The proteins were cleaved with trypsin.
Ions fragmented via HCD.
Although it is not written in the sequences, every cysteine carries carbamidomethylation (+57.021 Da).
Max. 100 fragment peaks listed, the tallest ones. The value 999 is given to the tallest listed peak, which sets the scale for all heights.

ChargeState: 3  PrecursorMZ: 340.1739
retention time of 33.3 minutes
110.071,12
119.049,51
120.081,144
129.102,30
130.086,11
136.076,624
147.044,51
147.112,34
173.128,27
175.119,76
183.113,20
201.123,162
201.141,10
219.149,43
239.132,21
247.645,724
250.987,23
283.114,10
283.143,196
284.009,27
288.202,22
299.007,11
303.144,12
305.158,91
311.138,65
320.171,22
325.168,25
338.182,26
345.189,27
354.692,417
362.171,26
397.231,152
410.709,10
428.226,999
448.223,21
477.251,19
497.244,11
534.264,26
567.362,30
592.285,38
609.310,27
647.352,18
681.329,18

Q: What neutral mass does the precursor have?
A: A neutral mass of 1017.500 Da follows from (m/z − 1.00728) × 3.

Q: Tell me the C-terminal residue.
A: R, arginine.

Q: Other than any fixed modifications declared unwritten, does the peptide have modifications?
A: The answer is no.

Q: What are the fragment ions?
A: [(175.119, "y1 +R"), (247.645, "y3++ +YR"), (609.310, "y4 +D"), (305.158, "y4++"), (354.692, "y5++ +V"), (428.226, "y6++ +F"), (311.138, "b2 +YF"), (477.251, "y3-NH3"), (239.132, "y3-NH3++"), (592.285, "y4-NH3"), (283.143, "a2"), (320.171, "YR internal"), (362.171, "FVD internal"), (534.264, "VDYR internal"), (120.081, "Imm-F"), (136.076, "Imm-Y")]

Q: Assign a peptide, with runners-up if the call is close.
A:
1. YFVDYRR	98%

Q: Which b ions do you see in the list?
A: b2.

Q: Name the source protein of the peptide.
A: Mitochondrial ribosome-associated GTPase 2 (MTG2, Q9H4K7), residues 71 to 77.